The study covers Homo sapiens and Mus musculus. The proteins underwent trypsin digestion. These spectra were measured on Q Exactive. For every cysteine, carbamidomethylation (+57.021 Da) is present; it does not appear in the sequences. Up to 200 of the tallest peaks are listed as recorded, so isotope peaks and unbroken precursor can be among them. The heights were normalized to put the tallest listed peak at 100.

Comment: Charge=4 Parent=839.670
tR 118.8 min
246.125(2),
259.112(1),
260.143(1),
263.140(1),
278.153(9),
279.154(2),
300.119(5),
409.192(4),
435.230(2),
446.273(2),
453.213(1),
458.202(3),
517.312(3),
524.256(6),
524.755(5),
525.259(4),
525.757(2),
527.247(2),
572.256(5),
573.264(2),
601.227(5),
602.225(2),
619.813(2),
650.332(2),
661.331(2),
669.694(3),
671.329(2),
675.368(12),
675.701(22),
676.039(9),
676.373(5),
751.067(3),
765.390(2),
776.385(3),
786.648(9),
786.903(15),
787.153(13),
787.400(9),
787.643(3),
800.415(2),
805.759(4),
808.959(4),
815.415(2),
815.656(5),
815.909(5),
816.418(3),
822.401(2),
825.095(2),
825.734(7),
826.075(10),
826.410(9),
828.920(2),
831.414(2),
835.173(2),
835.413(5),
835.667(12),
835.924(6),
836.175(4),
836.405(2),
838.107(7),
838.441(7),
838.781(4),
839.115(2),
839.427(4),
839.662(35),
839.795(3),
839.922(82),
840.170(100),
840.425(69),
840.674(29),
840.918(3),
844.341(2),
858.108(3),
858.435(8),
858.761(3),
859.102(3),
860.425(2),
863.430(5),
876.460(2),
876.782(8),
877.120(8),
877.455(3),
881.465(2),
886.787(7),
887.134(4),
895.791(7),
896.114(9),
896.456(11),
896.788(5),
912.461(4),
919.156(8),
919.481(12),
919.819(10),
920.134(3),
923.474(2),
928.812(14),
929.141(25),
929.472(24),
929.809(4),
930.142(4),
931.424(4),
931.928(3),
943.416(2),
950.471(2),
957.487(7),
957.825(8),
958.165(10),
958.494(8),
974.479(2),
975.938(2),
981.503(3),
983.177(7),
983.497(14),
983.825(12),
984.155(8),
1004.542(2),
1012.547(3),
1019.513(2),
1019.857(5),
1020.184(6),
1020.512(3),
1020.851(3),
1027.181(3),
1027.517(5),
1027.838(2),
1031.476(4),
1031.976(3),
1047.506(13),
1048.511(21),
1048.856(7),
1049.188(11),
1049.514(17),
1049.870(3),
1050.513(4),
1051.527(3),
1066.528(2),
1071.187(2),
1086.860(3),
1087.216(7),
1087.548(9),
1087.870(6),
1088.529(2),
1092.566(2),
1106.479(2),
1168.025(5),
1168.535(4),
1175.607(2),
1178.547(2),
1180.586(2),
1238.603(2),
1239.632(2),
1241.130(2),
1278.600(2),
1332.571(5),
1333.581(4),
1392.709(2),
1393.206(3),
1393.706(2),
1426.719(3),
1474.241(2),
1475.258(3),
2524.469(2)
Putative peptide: PDSWDKDVYPEPPRRTPVQPNPIVYMMK
Match probability: 99%
Modified residues: none
Molecular formula: C152H231N39O43S2
Calculated mass: 3354.6529 Da
Backbone bonds with an ion: 17 of 27
Order taken from the database: P10-E11, P12-Q19, P20-N21, M27-K28
Peak identities: 260.143 (y2-H2O); 278.153 (y2); 279.154 (y2 isotope); 300.119 (b3); 409.192 (y3); 572.256 (y4); 573.264 (y4 isotope); 601.227 (b5); 602.225 (b5 isotope); 671.329 (y5); 675.368 (y17(3+)); 675.701 (y17(3+) isotope); 676.039 (y17(3+) 2nd isotope); 676.373 (y17(3+) 3rd isotope); 786.648 (y26(4+)); 786.903 (y26(4+) isotope); 787.153 (y26(4+) 2nd isotope); 787.400 (y26(4+) 3rd isotope); 825.734 (b21(3+)); 826.075 (b21(3+) isotope); 826.410 (b21(3+) 2nd isotope); 828.920 (y14-NH3(2+)); 835.173 (p-H2O(4+)); 835.413 (p-NH3(4+)); 835.667 (p-NH3(4+) isotope); 835.924 (p-NH3(4+) 2nd isotope); 836.175 (p-NH3(4+) 3rd isotope); 844.341 (b7); 858.108 (b22(3+)); 858.435 (b22(3+) isotope); 876.460 (y22(3+)); 881.465 (y7); 895.791 (b23(3+)); 919.156 (y23(3+)); 928.812 (b24(3+)); 929.141 (b24(3+) isotope); 929.472 (b24(3+) 2nd isotope); 929.809 (b24(3+) 3rd isotope); 943.416 (b8); 957.487 (y24(3+)); 957.825 (y24(3+) isotope); 958.165 (y24(3+) 2nd isotope); 958.494 (y24(3+) 3rd isotope); 983.177 (b25(3+)); 1012.547 (y17(2+)); 1019.513 (y25(3+)); 1019.857 (y25(3+) isotope); 1020.184 (y25(3+) 2nd isotope); 1020.512 (y25(3+) 3rd isotope); 1086.860 (y27(3+)); 1092.566 (y9); 1106.479 (b9); 1332.571 (b11); 1333.581 (b11 isotope); 1392.709 (b24(2+)); 1393.206 (b24(2+) isotope); 1393.706 (b24(2+) 2nd isotope); 1426.719 (y24-H2O(2+)); 1474.241 (b25(2+))